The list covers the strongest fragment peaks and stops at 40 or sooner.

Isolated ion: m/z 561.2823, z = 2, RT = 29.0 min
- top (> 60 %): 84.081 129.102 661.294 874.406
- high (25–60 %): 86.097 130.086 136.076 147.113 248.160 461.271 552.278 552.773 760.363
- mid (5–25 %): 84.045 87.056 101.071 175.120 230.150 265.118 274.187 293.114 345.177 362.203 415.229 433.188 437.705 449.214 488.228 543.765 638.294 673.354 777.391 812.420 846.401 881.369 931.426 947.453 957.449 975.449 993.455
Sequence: YERPDVNTK, confident, 99%
Modified residues: none; Monoisotopic mass: 1120.5513 Da; Mass error: -1.1 ppm; Bonds covered: 6 of 8; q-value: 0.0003; From protein: Multidrug resistance protein, FusA/NodT family (PBR_1678, D8DVS0); Location: 26-34
Assigned peaks: 84.05 imm. E-18, 84.08 imm. K-17, 87.06 imm. N, 129.10 y(1)-18, 130.09 y(1)-17, 136.08 imm. Y, 147.11 y(1), 230.15 y(2)-18, 248.16 y(2), 265.12 a(2), 293.11 b(2), 345.18 y(3)-17, 362.20 y(3), 415.23 y(7)(2+), 437.71 b(7)(2+), 449.21 b(3), 461.27 y(4), 488.23 b(8)(2+), 552.28 prec-18(2+), 552.77 prec-17(2+), 661.29 b(5), 673.35 y(6), 760.36 b(6), 812.42 y(7)-17, 874.41 b(7), 947.45 a(8), 957.45 b(8)-18, 975.45 b(8)

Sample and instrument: The origin of the sample is Segatella baroniae B14. The proteins had been digested by trypsin. Recorded with HCD fragmentation (instrument: Q Exactive HF).